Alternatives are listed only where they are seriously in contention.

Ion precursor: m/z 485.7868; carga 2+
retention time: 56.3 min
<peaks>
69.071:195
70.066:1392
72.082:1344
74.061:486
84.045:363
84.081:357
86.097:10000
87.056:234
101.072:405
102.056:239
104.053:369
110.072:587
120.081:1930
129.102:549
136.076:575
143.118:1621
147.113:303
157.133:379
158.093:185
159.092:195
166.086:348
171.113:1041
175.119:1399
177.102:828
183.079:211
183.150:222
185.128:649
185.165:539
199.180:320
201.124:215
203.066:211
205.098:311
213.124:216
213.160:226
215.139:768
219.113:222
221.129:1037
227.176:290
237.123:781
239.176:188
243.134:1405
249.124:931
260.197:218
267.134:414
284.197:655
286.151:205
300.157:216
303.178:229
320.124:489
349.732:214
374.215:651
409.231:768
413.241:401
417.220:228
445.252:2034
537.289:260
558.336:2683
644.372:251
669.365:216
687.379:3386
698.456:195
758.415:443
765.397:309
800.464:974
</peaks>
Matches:
1. GLIEIAAQR | 0.99
PTMs: none; Formula: C42H75N13O13; Calculated monoisotopic mass: 969.5607 Da; Backbone bonds with an ion: 7 of 8; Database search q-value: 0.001; From protein: Transcription-repair-coupling factor (mfd, A0A3G8M5L6); Stretches of unproven order: G1-L2
Peak labels: Imm-E-H2O 84.045 | Imm-L/I 86.097 | Imm-Q 101.072 | Imm-E 102.056 | a2 143.118 | internal IA-CO 157.133 | y1-NH3 158.093 | b2 171.113 | y1 175.119 | internal IA 185.128 | internal LI-CO 199.180 | internal IE-CO 215.139 | internal LI 227.176 | internal IE 243.134 | b3 284.197 | y2-NH3 286.151 | y2 303.178 | y3 374.215 | b4 413.241 | y4 445.252 | y5 558.336 | y6-H2O 669.365 | y6 687.379 | y7 800.464

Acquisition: Species sampled: Methylocystis hydrogenophila. Experimental condition: strain: SC2; material: cells. Proteolytic enzyme: trypsin. Instrument used: Q Exactive.